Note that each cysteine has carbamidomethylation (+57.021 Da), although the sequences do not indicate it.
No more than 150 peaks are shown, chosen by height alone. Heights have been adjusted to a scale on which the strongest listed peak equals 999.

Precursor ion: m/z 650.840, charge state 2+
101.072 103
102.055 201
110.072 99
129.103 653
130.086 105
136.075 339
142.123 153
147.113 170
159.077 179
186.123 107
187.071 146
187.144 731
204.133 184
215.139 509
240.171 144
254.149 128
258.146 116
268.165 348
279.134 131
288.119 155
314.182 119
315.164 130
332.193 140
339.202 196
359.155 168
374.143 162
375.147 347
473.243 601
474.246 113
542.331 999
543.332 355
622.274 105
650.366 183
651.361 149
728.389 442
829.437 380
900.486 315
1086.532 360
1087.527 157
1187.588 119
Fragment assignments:
101.07 immonium Q
102.06 immonium E
129.10 y1-H2O
130.09 y1-NH3
147.11 y1
159.08 int(TG)
186.12 y2-H2O
187.07 int(GE)
187.14 a2
204.13 y2
215.14 b2
254.15 b3-H2O
288.12 int(TGE)
314.18 y3-H2O
315.16 y3-NH3
332.19 y3
339.20 int(PLQ)
359.16 int(TGEA)
542.33 y5
543.33 y5 iso1
728.39 y7
829.44 y8
900.49 y9
1086.53 y11
1087.53 y11 iso1
1187.59 y12
Plausible peptides:
  ITGEATGEPLQGK [secure, 99%]
PTMs: none
Theoretical neutral mass: 1299.6670 Da
Neutral mass: 1299.665 Da

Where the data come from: Proteolysis: trypsin. Spectra from Q Exactive, fragmentation method HCD.